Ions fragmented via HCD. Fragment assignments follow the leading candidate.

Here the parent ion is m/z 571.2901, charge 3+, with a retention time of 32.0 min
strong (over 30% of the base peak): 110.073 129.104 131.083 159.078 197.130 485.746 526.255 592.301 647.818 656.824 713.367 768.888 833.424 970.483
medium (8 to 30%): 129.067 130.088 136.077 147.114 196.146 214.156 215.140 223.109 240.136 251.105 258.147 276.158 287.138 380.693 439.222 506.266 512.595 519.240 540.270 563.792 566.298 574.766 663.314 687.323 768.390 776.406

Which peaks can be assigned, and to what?
147.114 (y1); 276.158 (y2); 439.222 (y3); 526.255 (y4); 663.314 (y5); 776.406 (y6); 833.424 (y7); 970.483 (y8); 485.746 (y8^2+); 563.792 (y10^2+); 592.301 (y11^2+); 656.824 (y12^2+); 713.367 (y13^2+); 159.078 (b2); 287.138 (b3); 129.104 (y1-H2O); 130.088 (y1-NH3); 258.147 (y2-H2O); 647.818 (y12-H2O^2+); 768.390 (y14-H2O^2+); 768.888 (y14-NH3^2+); 131.083 (a2); 223.109 (int. SY-CO); 251.105 (int. SY); 110.073 (imm. H); 136.077 (imm. Y)

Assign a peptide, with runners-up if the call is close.
SAQIEGGVHGLHSYEK
Confidence in the match: 99%
Could also be: none found

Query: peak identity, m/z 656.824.
m/z 656.824 is labelled y12^2+, which refers to the last 12 residues (EGGVHGLHSYEK), charge 2+.

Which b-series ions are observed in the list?
b2 and b3.

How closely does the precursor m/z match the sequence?
m/z calculated: 571.2848. Resulting error: +9.3 ppm.

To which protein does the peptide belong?
Inosine-5'-monophosphate dehydrogenase 1 (IMPDH1, P20839), residues 496 to 511.